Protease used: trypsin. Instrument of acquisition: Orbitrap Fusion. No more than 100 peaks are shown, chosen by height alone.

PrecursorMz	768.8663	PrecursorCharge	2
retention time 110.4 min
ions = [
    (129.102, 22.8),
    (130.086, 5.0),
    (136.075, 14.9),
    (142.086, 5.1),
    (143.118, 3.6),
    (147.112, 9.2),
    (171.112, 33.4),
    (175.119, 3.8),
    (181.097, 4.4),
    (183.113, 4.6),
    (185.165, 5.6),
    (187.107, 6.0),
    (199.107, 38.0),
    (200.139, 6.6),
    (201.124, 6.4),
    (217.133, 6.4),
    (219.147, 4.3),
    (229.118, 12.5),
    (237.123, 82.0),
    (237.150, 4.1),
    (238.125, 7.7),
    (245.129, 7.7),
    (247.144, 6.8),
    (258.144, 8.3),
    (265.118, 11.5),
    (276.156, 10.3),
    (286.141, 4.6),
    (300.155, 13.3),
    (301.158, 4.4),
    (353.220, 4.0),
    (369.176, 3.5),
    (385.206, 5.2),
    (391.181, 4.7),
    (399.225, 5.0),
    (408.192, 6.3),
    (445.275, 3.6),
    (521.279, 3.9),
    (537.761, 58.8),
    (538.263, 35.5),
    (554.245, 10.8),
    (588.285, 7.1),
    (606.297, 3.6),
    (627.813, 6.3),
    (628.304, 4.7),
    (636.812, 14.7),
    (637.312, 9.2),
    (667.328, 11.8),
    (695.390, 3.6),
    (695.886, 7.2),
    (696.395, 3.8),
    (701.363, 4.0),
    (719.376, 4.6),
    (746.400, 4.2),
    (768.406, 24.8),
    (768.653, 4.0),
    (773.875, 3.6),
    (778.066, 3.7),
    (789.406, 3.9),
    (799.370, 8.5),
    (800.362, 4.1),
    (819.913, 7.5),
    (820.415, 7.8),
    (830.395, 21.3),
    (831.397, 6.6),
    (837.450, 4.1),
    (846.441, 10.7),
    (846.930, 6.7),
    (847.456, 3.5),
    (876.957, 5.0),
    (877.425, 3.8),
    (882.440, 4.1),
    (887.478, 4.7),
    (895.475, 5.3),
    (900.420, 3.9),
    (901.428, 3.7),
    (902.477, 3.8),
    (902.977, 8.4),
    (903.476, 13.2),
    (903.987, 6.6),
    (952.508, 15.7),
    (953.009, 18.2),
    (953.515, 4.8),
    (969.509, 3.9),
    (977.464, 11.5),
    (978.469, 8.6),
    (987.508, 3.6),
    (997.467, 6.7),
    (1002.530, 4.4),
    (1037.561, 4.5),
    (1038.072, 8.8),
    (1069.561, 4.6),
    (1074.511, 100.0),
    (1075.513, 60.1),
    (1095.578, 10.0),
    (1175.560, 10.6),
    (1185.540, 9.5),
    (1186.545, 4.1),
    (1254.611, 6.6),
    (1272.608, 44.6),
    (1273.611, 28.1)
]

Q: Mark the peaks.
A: 147.112 [y1 +K], 276.156 [y2 +E], 391.181 [y3 +D], 554.245 [y4 +Y], 667.328 [y5 +L], 830.395 [y6 +Y], 977.464 [y7 +F], 1074.511 [y8 +P], 537.761 [y8++], 1175.560 [y9 +T], 588.285 [y9++], 1272.608 [y10 +P], 636.812 [y10++], 265.118 [b2 +TY], 129.102 [y1-H2O], 130.086 [y1-NH3], 258.144 [y2-H2O], 1254.611 [y10-H2O], 627.813 [y10-H2O++], 628.304 [y10-NH3++], 237.123 [a2], 171.112 [PT-CO internal], 181.097 [PT-H2O internal], 199.107 [PT internal], 217.133 [PF-CO internal], 245.129 [PF internal], 408.192 [PFY internal], 521.279 [PFYL internal], 719.376 [PTPFYL internal], 799.370 [PFYLYD internal], 136.075 [imm Y], 238.125 [a2 isotope], 538.263 [y8++ isotope], 637.312 [y10++ isotope], 831.397 [y6 isotope], 978.469 [y7 isotope], 1075.513 [y8 isotope], 1273.611 [y10 isotope]

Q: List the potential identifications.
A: TYPTPFYLYDEK
Confidence: 0.99

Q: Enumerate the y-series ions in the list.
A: y1, y2, y3, y4, y5, y6, y7, y8, y9 and y10.